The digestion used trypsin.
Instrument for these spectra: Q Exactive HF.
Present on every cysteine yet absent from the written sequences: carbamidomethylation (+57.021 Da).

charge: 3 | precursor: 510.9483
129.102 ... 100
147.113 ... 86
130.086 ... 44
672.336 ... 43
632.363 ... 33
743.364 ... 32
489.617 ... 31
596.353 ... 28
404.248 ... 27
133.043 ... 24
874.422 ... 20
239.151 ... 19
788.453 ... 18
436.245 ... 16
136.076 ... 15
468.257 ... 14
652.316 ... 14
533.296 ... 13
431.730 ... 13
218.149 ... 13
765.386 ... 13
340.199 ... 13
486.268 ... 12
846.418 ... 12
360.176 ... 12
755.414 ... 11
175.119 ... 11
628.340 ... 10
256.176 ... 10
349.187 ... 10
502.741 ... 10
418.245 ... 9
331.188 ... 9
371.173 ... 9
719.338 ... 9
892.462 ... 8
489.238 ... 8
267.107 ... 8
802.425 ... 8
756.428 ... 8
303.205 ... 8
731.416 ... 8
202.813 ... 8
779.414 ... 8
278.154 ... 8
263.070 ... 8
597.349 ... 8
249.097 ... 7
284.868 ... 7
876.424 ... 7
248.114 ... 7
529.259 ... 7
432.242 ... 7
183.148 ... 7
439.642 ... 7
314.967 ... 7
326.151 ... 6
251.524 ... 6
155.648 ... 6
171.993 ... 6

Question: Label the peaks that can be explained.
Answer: 147.113 is y(1) +K, 303.205 is y(3) +GV, 432.242 is y(4) +E, 533.296 is y(5) +T, 632.363 is y(6) +V, 788.453 is y(8) +GV, 256.176 is b(2) +VR, 468.257 is b(4) +PD, 596.353 is b(5) +K, 129.102 is y(1)-18, 130.086 is y(1)-17, 239.151 is b(2)-17, 489.617 is prec-64^3

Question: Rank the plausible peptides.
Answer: VRPDKM(ox)GVVTEGVK, 99%

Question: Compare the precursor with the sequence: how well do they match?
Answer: theoretical_mz=510.9485; error=-0.3 ppm.

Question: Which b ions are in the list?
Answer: b2, b4 and b5.

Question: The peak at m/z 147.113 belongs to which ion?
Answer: The ion y(1) gives the peak at m/z 147.113; it corresponds to the last residue (K), charge 1+.